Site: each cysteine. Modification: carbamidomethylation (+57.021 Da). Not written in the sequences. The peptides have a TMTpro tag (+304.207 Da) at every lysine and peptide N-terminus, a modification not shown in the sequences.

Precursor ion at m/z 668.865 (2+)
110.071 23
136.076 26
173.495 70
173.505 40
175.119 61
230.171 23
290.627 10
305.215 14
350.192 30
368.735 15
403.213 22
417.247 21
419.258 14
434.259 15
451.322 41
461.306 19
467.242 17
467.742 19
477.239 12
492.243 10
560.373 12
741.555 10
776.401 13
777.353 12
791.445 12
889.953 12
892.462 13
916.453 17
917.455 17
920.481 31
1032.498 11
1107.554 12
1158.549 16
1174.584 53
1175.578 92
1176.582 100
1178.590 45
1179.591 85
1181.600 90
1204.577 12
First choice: GVVCAEIER (prob. 90%)
Modifications: only the fixed ones
Chemical formula: C50[13C]7H98N14[15N]2O18S
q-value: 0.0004
Protein: CCAAT/enhancer-binding protein zeta (Cebpz, A0A0R4J046)
Protein's organism: Mus musculus
Residues the ladder does not order: G1-V2, C4-A5, I7-E8
Annotated peaks: 175.119 y1, 305.215 intact tag, 417.247 y3, 461.306 b2, 560.373 b3, 777.353 y6, 791.445 b5, 920.481 b6

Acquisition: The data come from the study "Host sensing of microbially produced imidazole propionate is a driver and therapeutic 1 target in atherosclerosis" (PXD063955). Biological source: Mus musculus. The digest was prepared with trypsin. Recorded with HCD fragmentation (instrument: Orbitrap Fusion).